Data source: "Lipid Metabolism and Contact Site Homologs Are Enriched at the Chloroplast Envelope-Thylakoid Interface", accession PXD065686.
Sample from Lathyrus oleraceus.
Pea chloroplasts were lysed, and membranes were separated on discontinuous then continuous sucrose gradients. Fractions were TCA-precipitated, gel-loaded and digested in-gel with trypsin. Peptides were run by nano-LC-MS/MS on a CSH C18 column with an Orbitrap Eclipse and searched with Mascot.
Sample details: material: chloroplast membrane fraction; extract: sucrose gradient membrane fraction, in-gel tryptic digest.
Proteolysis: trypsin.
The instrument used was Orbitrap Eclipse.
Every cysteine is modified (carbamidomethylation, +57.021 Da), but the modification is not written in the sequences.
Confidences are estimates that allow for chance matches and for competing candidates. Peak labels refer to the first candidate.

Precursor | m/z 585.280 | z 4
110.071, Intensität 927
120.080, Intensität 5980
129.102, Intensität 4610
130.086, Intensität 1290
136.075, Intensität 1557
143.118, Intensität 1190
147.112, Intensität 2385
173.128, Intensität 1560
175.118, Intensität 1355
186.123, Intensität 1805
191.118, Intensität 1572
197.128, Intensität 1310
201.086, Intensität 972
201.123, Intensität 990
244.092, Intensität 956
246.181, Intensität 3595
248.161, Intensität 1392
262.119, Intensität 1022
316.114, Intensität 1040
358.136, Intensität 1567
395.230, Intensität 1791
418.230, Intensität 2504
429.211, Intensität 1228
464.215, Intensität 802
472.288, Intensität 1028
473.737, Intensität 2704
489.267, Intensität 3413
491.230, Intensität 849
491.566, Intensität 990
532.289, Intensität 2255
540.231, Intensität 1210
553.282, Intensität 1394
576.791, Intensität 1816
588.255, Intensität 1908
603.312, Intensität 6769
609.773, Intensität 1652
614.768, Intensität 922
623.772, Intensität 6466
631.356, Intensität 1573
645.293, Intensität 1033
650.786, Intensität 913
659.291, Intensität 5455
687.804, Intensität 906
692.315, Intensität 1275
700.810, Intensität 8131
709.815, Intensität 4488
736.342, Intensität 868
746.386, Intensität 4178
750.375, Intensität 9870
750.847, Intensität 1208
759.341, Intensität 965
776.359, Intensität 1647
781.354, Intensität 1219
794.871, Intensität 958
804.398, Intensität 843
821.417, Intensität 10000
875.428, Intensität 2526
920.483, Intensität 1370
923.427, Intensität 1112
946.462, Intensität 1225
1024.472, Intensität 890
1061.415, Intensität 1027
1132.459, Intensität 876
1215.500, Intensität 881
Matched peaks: 147.112 y1 +K, 246.181 y2 +V, 418.230 y4 +GD, 489.267 y5 +A, 603.312 y6 +N, 750.375 y7 +F, 821.417 y8 +A, 920.483 y9 +V, 186.123 b2 +GK, 464.215 b4 +YD, 692.315 b6 +LD, 588.255 b11^2, 623.772 b12^2 +A, 659.291 b13^2 +A, 709.815 b14^2 +T, 759.341 b15^2 +V, 794.871 b16^2 +A, 129.102 y1-H2O, 130.086 y1-NH3, 804.398 y8-NH3, 614.768 b12-H2O^2, 650.786 b13-NH3^2, 700.810 b14-H2O^2, 173.128 TV-CO internal, 201.123 TV internal, 244.092 AGD internal, 262.119 FN internal, 358.136 NAGD internal, 110.071 Imm-H, 120.080 Imm-F, 136.075 Imm-Y
Peptide call: GKYDLDHN[+0.9840]SSGAATVAFNAGDVK
Estimated confidence: 0.90
PTMs: deamidation on N8
Chemical formula: C100H152N28O37
Intensity explained: 67%
Cleavages seen: 14 of 22
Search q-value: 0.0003